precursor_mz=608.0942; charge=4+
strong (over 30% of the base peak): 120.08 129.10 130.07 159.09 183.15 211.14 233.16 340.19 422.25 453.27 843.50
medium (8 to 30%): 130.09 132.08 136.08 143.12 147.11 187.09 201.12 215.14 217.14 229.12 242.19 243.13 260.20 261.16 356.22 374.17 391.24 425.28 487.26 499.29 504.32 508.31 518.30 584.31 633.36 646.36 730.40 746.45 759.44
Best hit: FLKEQIKLDEGWVPLEIMIK (prob. 99%)
PTMs: none
Intensity explained: 85%
Cleavages seen: 11 of 19
From protein: Lupus La protein (SSB, P05455)
Residues: 35-54
Explained peaks: 120.08 -> imm(F) | 129.10 -> y1-H2O | 130.09 -> y1-NH3 | 147.11 -> y1 | 159.09 -> imm(W) | 183.15 -> PL-CO internal | 201.12 -> LD-CO internal | 211.14 -> PL internal | 215.14 -> LE-CO internal | 229.12 -> LD internal | 233.16 -> a2 | 242.19 -> y2-H2O | 243.13 -> LE internal | 260.20 -> y2 | 261.16 -> b2 | 340.19 -> PLE internal | 356.22 -> LEI internal | 374.17 -> EIM internal | 391.24 -> y3 | 422.25 -> y7 2+ | 453.27 -> PLEI internal | 487.26 -> LEIM internal | 499.29 -> LKEQ internal | 504.32 -> y4 | 518.30 -> b4 | 584.31 -> PLEIM internal | 633.36 -> y5 | 646.36 -> b5 | 746.45 -> y6 | 759.44 -> b6 | 843.50 -> y7

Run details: The sample material stems from Homo sapiens. The sample: material: peripheral blood mononuclear cells; treatment: inflammatory stimulation; extract: cytoplasmic protein fraction; method: Q Exactive, shotgun LC-MS/MS. The peptides result from digestion with trypsin. Fragment ions were generated by HCD.